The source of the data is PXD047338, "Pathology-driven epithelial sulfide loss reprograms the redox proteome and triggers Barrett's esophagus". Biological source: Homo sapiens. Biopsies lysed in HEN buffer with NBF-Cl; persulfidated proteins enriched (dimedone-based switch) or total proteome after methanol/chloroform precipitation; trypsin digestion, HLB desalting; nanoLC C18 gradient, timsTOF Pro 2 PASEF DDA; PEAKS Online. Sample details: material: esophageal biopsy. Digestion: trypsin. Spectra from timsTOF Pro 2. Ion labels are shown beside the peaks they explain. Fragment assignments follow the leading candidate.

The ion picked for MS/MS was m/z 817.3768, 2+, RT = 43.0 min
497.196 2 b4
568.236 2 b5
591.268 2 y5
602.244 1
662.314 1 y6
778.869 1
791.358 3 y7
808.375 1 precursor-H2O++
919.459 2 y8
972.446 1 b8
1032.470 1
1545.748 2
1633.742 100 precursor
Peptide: (-17.03)-QEQQAFKEAADTER, probable
Modified residues: cyclisation to pyroglutamate on the N-terminus; Theoretical neutral mass: 1632.7380 Da; Share of listed intensity explained: 95%; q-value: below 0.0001; Taxon: Homo sapiens; Neutral mass: 1632.739 Da